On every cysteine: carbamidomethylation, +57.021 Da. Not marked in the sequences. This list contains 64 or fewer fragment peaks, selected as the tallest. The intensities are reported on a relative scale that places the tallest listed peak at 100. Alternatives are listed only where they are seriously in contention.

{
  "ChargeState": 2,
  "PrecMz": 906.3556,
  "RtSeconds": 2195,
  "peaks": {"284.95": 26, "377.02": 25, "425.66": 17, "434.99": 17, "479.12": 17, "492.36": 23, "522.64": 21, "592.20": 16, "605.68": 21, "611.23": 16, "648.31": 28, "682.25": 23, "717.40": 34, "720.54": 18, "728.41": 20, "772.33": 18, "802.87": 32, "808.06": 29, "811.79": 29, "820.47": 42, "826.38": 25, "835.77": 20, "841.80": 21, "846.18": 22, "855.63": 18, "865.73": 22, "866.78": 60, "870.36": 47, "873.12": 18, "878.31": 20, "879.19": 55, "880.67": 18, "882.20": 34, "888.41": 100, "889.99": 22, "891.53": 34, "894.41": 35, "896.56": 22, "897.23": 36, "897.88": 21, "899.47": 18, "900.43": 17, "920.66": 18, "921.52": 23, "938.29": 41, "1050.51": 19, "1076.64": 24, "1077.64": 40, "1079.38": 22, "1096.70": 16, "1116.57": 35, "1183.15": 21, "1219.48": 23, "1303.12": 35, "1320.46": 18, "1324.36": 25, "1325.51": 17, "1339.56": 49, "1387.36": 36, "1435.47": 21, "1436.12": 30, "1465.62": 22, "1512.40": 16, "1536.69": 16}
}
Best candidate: GDKGDEDDMEEVDTEK (confidence 0.99)
Calculated monoisotopic mass: 1810.7051 Da
Precursor mass error: -4.7 ppm
Cleavages seen: 8 of 15
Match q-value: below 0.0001
Source protein: FKBP3 basic tilted helix bundle domain-containing protein (AB1Y20_006610, A0AB34J193)
Protein positions: 164-179
Taxon: Prymnesium parvum
Measured neutral mass: 1810.697 Da
Order not fixed by the main ion series: G1-D2, K3-D5, D8-E10, E11-V12, E15-K16
Peaks accounted for: y3 at 377.02, y4 at 492.36, y10²⁺ at 605.68, b7 at 717.40, y6 at 720.54, y14²⁺ at 820.47, precursor-H2O²⁺ at 897.23, b12 at 1320.46, y11 at 1339.56, b13 at 1435.47, b14 at 1536.69

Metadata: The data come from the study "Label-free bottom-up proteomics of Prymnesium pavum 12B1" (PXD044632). The sample under study is from Prymnesium parvum. The sample: strain: 12B1; material: lyophilized cell pellet; extract: tryptic peptides (urea/SDS lysate). Protein cleavage by trypsin. The mass spectrometer used was Orbitrap Fusion, with CID as the fragmentation method. Low-resolution MS/MS; allow 0.5 m/z on fragment masses.